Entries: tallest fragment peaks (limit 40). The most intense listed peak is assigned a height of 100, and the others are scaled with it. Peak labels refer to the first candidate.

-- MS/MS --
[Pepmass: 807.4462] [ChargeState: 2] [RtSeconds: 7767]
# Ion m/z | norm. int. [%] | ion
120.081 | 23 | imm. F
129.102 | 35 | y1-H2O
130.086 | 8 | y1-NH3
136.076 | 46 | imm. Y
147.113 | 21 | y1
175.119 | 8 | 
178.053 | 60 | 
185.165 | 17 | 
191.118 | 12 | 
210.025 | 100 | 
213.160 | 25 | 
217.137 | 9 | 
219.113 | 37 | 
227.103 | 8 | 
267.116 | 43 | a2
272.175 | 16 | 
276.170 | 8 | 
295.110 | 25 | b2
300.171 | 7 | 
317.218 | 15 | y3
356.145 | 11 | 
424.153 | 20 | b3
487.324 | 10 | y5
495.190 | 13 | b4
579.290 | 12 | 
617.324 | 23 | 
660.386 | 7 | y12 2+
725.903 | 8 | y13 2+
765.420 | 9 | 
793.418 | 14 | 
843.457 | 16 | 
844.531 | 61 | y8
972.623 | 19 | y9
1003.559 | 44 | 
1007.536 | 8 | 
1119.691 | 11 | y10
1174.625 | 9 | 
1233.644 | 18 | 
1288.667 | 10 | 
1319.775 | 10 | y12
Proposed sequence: YMEAFKPFLGIGLK - 0.90
Molecular formula: C79H120N16O18S
Calculated mass: 1612.8687 Da
Precursor mass error: +5.7 ppm
Share of listed intensity explained: 44%
Bonds covered: 9 of 13
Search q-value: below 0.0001

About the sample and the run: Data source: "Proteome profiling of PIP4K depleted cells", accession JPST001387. The biological material was derived from Homo sapiens. The sample: strain: U2OS; material: cells. Proteolysis: trypsin. Spectrometer: Q Exactive.